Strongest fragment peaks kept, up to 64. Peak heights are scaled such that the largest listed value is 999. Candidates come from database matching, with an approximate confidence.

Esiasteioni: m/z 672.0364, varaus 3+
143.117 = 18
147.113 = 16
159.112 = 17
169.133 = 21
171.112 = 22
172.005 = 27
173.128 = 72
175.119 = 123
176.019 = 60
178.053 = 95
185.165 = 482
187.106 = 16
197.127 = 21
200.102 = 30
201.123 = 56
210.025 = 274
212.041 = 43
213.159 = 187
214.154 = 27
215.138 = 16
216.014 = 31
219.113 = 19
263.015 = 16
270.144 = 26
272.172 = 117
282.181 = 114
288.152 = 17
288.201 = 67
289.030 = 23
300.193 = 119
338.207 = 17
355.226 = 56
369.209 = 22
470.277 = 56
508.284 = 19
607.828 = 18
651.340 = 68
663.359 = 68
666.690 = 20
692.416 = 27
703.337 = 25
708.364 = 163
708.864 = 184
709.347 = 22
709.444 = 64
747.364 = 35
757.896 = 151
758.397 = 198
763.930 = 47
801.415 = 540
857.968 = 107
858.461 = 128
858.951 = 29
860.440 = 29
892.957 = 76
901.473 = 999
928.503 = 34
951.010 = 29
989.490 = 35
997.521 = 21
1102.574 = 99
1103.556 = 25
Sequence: LVSLSVNSAGAPRPYPVMR
Match confidence: high
Modifications: none
Mass error: +2.2 ppm
Matched intensity: 69%
Bonds covered: 11 of 18
Residues the ladder does not order: A9-G10, P12-M18
Annotation: [(159.112, "internal VS-CO"), (169.133, "internal PV-CO"), (173.128, "internal SL-CO"), (175.119, "y1+"), (185.165, "a2+"), (187.106, "internal VS"), (197.127, "internal PV"), (200.102, "internal AGA"), (201.123, "internal SL"), (213.159, "b2+"), (282.181, "b3-H2O+"), (300.193, "b3+"), (508.284, "y8++"), (607.828, "y11++"), (651.340, "y12++"), (708.364, "y13++"), (708.864, "y13++ isotope"), (757.896, "y14++"), (758.397, "y14++ isotope"), (801.415, "y15++"), (857.968, "y16++"), (892.957, "y17-NH3++"), (901.473, "y17++"), (928.503, "b10+"), (951.010, "y18++")]

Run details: Derived from Pseudomonas aeruginosa PAO1. Sample conditions: strain: PAO1; material: cell lysate; medium: iron-starvation medium. The protease used was trypsin. Measurements were performed with Q Exactive as the instrument.